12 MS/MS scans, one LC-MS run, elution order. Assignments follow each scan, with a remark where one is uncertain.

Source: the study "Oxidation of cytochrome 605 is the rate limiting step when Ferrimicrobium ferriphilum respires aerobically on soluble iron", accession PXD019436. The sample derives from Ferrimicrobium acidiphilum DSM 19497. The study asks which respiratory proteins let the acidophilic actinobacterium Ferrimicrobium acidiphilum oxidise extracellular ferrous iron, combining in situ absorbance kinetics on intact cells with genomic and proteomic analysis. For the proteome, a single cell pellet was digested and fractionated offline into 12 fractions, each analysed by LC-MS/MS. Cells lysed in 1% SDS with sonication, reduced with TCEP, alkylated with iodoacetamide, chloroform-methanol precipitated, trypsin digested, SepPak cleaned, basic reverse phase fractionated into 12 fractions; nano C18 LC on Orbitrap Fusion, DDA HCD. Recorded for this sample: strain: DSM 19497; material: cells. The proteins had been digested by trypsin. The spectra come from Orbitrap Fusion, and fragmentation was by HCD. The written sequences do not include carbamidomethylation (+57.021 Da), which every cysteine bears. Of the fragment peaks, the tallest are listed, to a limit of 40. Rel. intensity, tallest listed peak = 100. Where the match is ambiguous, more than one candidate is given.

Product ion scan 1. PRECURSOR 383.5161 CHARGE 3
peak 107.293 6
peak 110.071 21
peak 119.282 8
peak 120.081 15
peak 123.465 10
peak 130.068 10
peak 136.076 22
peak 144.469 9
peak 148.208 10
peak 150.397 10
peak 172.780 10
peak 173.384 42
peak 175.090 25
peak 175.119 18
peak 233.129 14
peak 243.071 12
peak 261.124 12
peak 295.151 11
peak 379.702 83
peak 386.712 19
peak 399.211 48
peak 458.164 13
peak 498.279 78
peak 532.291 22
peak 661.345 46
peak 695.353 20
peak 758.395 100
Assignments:
mz,ion
110.07,immonium H
136.08,immonium Y
175.09,a(2)
175.12,y(1)
233.13,int PY-CO
261.12,int PY
295.15,y(2)-NH3
379.70,y(6) 2+
399.21,y(3)
498.28,y(4)
661.35,y(5)
758.40,y(6)
Assignment: MAGMPYVSHR
Certainty: 99%
Runners-up: none
Modified residues: none | Chemical formula: C49H77N15O13S2 | Calculated mass: 1147.5267 Da | Species: Ferrimicrobium acidiphilum

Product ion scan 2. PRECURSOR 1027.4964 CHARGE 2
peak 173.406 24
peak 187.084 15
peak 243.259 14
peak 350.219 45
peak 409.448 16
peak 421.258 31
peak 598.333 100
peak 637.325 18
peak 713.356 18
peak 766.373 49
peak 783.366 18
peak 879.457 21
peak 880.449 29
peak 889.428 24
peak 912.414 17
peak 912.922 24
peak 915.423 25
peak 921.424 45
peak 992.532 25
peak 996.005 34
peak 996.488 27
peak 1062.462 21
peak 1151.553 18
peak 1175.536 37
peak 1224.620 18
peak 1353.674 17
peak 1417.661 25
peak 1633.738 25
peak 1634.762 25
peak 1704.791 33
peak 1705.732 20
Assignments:
mz,ion
350.22,b(3)
421.26,b(4)
598.33,y(6)
637.33,b(6)
713.36,y(7)
766.37,b(7)
879.46,b(8)
912.41,y(17)-H2O 2+
912.92,y(17)-NH3 2+
915.42,y(9)
921.42,y(17) 2+
992.53,b(9)
1062.46,y(10)
1175.54,y(11)
1224.62,y(12)-CH4SO
1353.67,y(13)-CH4SO
1417.66,y(13)
1633.74,y(15)
1704.79,y(16)
Assignment: IVHASEEILM[+15.9949]SDDPASAPR
Certainty: 99%
Runners-up: none
Modified residues: oxidation on M10 | Chemical formula: C86H140N24O32S | Calculated mass: 2052.9786 Da | Species: Ferrimicrobium acidiphilum

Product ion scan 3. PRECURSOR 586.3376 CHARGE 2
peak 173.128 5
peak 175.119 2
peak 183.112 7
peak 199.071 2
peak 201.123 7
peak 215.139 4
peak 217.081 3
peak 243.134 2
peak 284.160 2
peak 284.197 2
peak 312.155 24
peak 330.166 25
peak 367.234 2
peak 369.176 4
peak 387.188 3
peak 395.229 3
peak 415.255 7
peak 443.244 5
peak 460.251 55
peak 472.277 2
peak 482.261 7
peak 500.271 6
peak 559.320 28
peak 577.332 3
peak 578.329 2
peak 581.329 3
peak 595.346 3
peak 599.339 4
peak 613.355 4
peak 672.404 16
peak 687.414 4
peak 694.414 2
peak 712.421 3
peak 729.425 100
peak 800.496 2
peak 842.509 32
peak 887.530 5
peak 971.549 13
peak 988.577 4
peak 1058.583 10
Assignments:
mz,ion
173.13,a(2)
175.12,y(1)
183.11,b(2)-H2O
199.07,int SE-H2O
201.12,b(2)
215.14,int EI-CO
217.08,int SE
243.13,int EI
284.16,int VPS
284.20,int IGL
312.16,b(3)-H2O
330.17,b(3)
367.23,int GLVP
387.19,int SEIG
460.25,y(4)
472.28,a(5)
482.26,b(5)-H2O
500.27,b(5)
559.32,y(5)
577.33,precursor-H2O 2+
595.35,b(6)-H2O
613.36,b(6)
672.40,y(6)
694.41,b(7)-H2O
712.42,b(7)
729.43,y(7)
842.51,y(8)
971.55,y(9)
1058.58,y(10)
Assignment: LSEIGLVPSTR
Certainty: 99%
Runners-up: none
Modified residues: none | Chemical formula: C51H90N14O17 | Calculated mass: 1170.6608 Da | Species: Ferrimicrobium acidiphilum
Another precursor seems to contribute: NATSLSQLALR/2 at m/z 587.33, with y(6) 687.41, y(7) 800.50, y(8) 887.53, y(9) 988.58

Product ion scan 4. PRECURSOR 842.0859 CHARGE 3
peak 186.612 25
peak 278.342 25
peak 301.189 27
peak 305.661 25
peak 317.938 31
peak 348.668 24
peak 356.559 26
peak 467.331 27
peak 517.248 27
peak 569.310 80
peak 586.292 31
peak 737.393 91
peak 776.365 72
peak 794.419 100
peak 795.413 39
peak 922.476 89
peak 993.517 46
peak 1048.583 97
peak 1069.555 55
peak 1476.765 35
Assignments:
mz,ion
301.19,y(3)
569.31,y(6)
737.39,y(8)
794.42,y(9)
922.48,y(11)
993.52,y(12)
Assignment: TTNGTNWSPVLATSTAGAGPAPGNPGK
Certainty: 60%
Runners-up: none

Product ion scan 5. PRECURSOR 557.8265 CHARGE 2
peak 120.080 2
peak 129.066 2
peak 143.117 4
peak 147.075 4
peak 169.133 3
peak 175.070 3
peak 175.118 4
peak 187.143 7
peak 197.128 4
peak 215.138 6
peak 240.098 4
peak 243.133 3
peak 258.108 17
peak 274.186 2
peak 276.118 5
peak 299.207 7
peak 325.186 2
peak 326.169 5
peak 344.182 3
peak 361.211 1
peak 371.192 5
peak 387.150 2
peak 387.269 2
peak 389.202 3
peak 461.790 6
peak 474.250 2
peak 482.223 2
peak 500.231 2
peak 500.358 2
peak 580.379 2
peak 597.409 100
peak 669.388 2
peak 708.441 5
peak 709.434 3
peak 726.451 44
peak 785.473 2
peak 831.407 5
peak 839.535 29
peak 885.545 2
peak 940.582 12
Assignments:
mz,ion
147.08,a(2)
175.07,b(2)
175.12,y(1)
187.14,int TL-CO
197.13,int TL-H2O
215.14,int TL
243.13,int LE
258.11,b(3)-H2O
274.19,y(2)
276.12,b(3)
299.21,y(5) 2+
326.17,int TLE-H2O
344.18,int TLE
361.21,a(4)
371.19,b(4)-H2O
387.27,y(3)
389.20,b(4)
461.79,y(8)-H2O 2+
500.23,b(5)-H2O
500.36,y(4)
580.38,y(5)-NH3
597.41,y(5)
708.44,y(6)-H2O
726.45,y(6)
839.54,y(7)
940.58,y(8)
Assignment: SSTLEPLLVR
Certainty: 99%
Runners-up: none
Modified residues: none | Chemical formula: C49H87N13O16 | Calculated mass: 1113.6394 Da | Species: Ferrimicrobium acidiphilum

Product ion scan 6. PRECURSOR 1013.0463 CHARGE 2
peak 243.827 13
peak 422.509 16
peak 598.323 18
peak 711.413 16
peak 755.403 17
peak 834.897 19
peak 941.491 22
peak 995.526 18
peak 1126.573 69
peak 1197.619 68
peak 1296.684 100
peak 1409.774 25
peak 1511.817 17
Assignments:
mz,ion
598.32,b(6)-H2O
711.41,b(7)-H2O
941.49,y(9)
1126.57,y(11)
1197.62,y(12)
1296.68,y(13)
1409.77,y(14)
Assignment: IVSNTTIVAGQSSYLSSVAK
Certainty: 90%
Runners-up: none
Modified residues: none | Chemical formula: C88H149N23O31 | Calculated mass: 2024.0790 Da | Species: Ferrimicrobium acidiphilum

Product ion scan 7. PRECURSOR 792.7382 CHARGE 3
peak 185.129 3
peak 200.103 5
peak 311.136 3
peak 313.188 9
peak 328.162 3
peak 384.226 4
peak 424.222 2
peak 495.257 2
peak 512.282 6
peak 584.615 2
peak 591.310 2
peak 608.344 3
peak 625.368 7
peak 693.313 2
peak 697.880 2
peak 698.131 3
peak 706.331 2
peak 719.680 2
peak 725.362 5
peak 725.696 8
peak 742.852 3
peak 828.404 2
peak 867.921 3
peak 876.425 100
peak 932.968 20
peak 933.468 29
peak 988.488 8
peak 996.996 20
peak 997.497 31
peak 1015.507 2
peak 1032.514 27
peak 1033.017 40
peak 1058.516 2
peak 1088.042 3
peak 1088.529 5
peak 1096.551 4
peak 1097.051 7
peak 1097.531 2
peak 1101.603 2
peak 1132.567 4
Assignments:
mz,ion
185.13,b(2)
200.10,int AQ
313.19,b(3)
328.16,int QAQ
384.23,b(4)
495.26,b(5)-NH3
512.28,b(5)
591.31,y(4)
608.34,b(6)-NH3
625.37,b(6)
693.31,y(12) 2+
706.33,y(5)
742.85,y(13) 2+
867.92,y(16)-NH3 2+
876.43,y(16) 2+
932.97,y(17) 2+
933.47,y(17) 2+ M+1
988.49,y(18)-NH3 2+
997.00,y(18) 2+
997.50,y(18) 2+ M+1
1032.51,y(19) 2+
1033.02,y(19) 2+ M+1
1088.04,y(20)-NH3 2+
1096.55,y(20) 2+
1097.05,y(20) 2+ M+1
Assignment: LAQAQIPAVVGTTGFTDDEMRR
Certainty: 90%
Runners-up: none
Modified residues: none | Chemical formula: C101H166N30O34S | Calculated mass: 2375.1903 Da | Species: Ferrimicrobium acidiphilum

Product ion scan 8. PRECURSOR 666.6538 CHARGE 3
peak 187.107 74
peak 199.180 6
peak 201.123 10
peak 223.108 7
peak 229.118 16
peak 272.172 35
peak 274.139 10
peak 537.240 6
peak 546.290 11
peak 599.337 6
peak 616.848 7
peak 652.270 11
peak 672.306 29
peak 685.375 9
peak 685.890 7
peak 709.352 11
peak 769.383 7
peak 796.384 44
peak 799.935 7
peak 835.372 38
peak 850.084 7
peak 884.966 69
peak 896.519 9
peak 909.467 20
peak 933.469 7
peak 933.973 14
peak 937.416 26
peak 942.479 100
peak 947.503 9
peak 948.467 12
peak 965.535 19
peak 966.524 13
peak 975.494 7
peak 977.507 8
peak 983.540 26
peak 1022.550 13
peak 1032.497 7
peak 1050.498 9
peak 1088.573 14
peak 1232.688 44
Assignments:
mz,ion
199.18,a(2)
272.17,y(2)
672.31,y(6)
835.37,y(7)
937.42,b(8)
1032.50,b(9)-H2O
1050.50,b(9)
Assignment: LITEDSYDLLYGNNDPR
Certainty: 90%
Runners-up: none
Modified residues: none | Chemical formula: C87H132N22O32 | Calculated mass: 1996.9378 Da | Species: Ferrimicrobium acidiphilum

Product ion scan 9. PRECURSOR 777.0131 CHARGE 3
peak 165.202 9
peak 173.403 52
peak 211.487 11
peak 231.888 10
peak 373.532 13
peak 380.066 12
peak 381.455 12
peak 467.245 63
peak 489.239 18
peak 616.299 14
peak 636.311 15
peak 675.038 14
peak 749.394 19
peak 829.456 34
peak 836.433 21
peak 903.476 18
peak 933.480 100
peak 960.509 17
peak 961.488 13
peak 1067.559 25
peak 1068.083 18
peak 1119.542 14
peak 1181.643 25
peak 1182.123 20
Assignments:
mz,ion
467.25,y(8) 2+
489.24,y(4)
636.31,y(5)
749.39,y(6)
836.43,y(7)
933.48,y(8)
1119.54,y(10)
Assignment: LSESEFSDWEGEPSLFEGQR
Certainty: 90%
Runners-up: none
Modified residues: none | Chemical formula: C102H145N25O38 | Calculated mass: 2328.0182 Da | Species: Ferrimicrobium acidiphilum

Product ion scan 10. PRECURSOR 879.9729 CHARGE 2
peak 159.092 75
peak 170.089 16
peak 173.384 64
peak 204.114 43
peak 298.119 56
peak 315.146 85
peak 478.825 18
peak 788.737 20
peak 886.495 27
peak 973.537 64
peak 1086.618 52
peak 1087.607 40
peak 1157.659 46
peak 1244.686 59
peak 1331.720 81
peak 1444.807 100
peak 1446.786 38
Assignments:
mz,ion
159.09,immonium W
298.12,b(2)-NH3
315.15,b(2)
886.50,y(8)
973.54,y(9)
1086.62,y(10)
1157.66,y(11)
1244.69,y(12)
1331.72,y(13)
1444.81,y(14)
Assignment: WQLSSALSNLVDNAIK
Certainty: 90%
Runners-up: none
Modified residues: none | Chemical formula: C78H127N21O25 | Calculated mass: 1757.9312 Da | Species: Ferrimicrobium acidiphilum

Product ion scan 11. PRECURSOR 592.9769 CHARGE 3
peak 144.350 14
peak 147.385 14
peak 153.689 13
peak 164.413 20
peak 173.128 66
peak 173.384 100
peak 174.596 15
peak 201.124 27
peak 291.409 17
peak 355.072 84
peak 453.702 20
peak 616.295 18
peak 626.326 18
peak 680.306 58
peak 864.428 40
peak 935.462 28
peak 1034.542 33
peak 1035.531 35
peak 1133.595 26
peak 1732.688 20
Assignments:
mz,ion
173.13,a(2)
201.12,b(2)
626.33,b(7)-H2O
680.31,y(6)
864.43,y(8)
935.46,y(9)
1034.54,y(10)
1133.60,y(11)
Assignment: SLSADGIVVAALTM[+15.9949]AEGR
Certainty: 90%
Runners-up: none
Modified residues: oxidation on M14 | Chemical formula: C74H129N21O27S | Calculated mass: 1775.9087 Da | Species: Ferrimicrobium acidiphilum

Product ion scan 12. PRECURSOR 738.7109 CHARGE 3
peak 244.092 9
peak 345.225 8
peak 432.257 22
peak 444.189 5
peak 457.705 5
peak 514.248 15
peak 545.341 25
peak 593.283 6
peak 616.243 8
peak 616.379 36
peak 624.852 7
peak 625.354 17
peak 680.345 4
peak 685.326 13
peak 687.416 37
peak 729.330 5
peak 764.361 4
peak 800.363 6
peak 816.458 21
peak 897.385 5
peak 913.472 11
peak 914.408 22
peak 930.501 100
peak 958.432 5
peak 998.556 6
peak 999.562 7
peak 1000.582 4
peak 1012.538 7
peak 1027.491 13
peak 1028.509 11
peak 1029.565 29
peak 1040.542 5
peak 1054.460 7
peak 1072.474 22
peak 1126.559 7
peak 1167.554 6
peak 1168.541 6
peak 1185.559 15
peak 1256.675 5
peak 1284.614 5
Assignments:
mz,ion
244.09,int NE
345.23,y(3)
432.26,y(4)
444.19,b(5)
545.34,y(5)
616.38,y(6)
687.42,y(7)
816.46,y(8)
913.47,y(9)-NH3
930.50,y(9)
958.43,b(11)
1012.54,y(10)-NH3
1029.57,y(10)
1054.46,b(12)-H2O
1072.47,b(12)
1167.55,b(13)-H2O
1168.54,b(13)-NH3
1185.56,b(13)
Assignment: GTPGMSGADLANLVNEAALSAVR
Certainty: 99%
Runners-up: none
Modified residues: none | Chemical formula: C92H156N28O33S | Calculated mass: 2213.1110 Da | Species: Ferrimicrobium acidiphilum